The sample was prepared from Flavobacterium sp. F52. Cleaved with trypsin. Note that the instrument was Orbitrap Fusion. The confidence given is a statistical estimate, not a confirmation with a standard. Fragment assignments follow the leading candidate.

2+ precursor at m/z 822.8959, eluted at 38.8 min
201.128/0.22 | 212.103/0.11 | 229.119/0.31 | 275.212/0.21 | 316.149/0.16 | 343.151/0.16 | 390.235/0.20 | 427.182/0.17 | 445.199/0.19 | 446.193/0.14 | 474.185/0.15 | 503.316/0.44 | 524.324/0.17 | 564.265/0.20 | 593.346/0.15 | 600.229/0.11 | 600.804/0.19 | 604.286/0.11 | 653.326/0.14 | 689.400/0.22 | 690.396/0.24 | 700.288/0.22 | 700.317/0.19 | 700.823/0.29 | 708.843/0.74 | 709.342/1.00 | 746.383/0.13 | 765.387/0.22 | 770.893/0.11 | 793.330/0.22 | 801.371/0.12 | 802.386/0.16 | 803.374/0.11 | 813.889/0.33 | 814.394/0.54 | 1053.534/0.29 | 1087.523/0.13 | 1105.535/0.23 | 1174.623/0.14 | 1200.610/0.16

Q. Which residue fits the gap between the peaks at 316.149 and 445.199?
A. Gap 129.050: glutamate (E), residue mass 129.043.

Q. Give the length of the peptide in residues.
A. The peptide has 13 residues.

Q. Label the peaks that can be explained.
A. 275.212 [y(2) +KK], 390.235 [y(3) +D], 503.316 [y(4) +L], 689.400 [y(5) +W], 1053.534 [y(8) +NSY], 1200.610 [y(9) +F], 600.804 [y(9)++], 708.843 [y(11)++ +SE], 765.387 [y(12)++ +L], 229.119 [b(2) +DL], 316.149 [b(3) +S], 445.199 [b(4) +E], 793.330 [b(7) +FNS], 700.317 [y(11)-NH3++], 427.182 [b(4)-H2O], 813.889 [prec-H2O++], 814.394 [prec-NH3++], 700.823 [y(11)-NH3++ iso1], 709.342 [y(11)++ iso1]

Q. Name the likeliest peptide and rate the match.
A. DLSEFNSYWLDKK (99%)

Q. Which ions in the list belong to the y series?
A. y2, y3, y4, y5, y8, y9, y11 and y12.

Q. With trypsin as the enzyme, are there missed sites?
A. 1 altogether: after K12.